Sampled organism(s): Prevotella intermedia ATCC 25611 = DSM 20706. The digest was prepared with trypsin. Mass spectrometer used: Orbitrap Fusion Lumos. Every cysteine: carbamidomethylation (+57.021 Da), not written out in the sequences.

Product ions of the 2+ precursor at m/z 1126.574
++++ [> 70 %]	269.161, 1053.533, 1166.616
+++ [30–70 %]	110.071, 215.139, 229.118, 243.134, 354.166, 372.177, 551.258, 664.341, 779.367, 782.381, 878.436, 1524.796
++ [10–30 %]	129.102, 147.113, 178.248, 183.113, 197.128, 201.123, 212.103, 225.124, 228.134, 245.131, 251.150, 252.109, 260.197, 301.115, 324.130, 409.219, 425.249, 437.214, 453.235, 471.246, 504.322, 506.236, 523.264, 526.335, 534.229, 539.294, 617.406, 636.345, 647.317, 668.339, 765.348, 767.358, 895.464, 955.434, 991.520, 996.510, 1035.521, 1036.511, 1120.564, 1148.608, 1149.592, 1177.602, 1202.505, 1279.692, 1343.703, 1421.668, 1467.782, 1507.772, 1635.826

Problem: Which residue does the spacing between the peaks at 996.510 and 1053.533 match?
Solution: The spacing comes out at 57.023. That corresponds to glycine (G), residue mass 57.021.

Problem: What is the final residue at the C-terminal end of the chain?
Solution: L/I, leucine or isoleucine.

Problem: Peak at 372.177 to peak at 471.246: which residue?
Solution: Taking the difference yields 99.069, in agreement with valine (V), residue mass 99.068.

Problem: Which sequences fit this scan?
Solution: ELEVEQGSTILGTLNENGVHL
Certainty: confident
Alternative assignments: none in contention

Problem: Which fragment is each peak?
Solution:
- y2, 269.161
- y4, 425.249
- y5, 539.294
- y6, 668.339
- y7, 782.381
- y8, 895.464
- y9, 996.510
- y10, 1053.533
- y11, 1166.616
- y12, 1279.692
- y14, 1467.782
- y15, 1524.796
- b2, 243.134
- b3, 372.177
- b4, 471.246
- y2-H2O, 251.150
- y7-NH3, 765.348
- y8-NH3, 878.436
- y10-H2O, 1035.521
- y10-NH3, 1036.511
- y11-H2O, 1148.608
- y11-NH3, 1149.592
- y15-NH3, 1507.772
- y16-NH3, 1635.826
- b2-H2O, 225.124
- b3-H2O, 354.166
- b4-H2O, 453.235
- b7-H2O, 767.358
- b9-H2O, 955.434
- a2, 215.139
- internal-EV-CO, 201.123
- internal-LN, 228.134
- internal-EV, 229.118
- internal-ENG, 301.115
- imm(H), 110.071

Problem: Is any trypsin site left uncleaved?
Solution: Zero.